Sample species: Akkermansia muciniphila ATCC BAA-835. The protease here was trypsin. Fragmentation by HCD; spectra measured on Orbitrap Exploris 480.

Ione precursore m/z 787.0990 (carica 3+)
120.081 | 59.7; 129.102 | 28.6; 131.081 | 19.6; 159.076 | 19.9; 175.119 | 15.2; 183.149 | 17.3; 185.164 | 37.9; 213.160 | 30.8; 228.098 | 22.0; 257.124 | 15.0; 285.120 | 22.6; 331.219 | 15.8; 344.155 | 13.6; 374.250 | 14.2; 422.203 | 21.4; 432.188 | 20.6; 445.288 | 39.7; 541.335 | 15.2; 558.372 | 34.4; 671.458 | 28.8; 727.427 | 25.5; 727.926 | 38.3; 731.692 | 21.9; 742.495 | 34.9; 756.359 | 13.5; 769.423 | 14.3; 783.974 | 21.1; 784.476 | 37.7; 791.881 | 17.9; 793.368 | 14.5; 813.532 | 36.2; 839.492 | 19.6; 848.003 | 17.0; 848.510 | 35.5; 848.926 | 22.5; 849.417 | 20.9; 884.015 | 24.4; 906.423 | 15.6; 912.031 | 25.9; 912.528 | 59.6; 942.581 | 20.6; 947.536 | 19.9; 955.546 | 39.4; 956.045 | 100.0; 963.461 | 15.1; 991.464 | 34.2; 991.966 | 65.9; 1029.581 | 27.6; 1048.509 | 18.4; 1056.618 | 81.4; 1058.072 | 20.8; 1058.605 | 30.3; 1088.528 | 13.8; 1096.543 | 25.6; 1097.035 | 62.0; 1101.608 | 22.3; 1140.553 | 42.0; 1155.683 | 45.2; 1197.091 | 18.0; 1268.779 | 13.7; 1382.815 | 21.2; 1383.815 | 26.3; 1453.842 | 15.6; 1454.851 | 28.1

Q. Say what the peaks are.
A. 1056.618 (y10), 120.081 (immonium F), 1155.683 (y11), 445.288 (y4), 955.546 (y19^2), 727.926 (y14^2 13C), 185.164 (int LV-CO), 784.476 (y15^2 13C), 813.532 (y8), 742.495 (y7), 558.372 (y5), 213.160 (int LV), 671.458 (y6), 129.102 (y1-H2O), 1383.815 (y13 13C), 912.031 (y18^2), 727.427 (y14^2), 285.120 (b4-H2O), 228.098 (b3-H2O), 1382.815 (y13), 783.974 (y15^2), 432.188 (b5-H2O), 942.581 (y9), 159.076 (b2), 131.081 (a2), 839.492 (y16-NH3^2), 848.003 (y16^2), 906.423 (b10), 1453.842 (y14), 257.124 (int GAQ), 374.250 (y3), 1268.779 (y12), 344.155 (int SGAQ)

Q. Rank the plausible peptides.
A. GTSGFSGAQLANLVNEAALLAARK - 99%

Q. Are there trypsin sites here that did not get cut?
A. The missed-cleavage count is 1, with no cut after R23.

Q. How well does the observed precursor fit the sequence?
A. Calculated m/z: 787.0958; error: +4.1 ppm.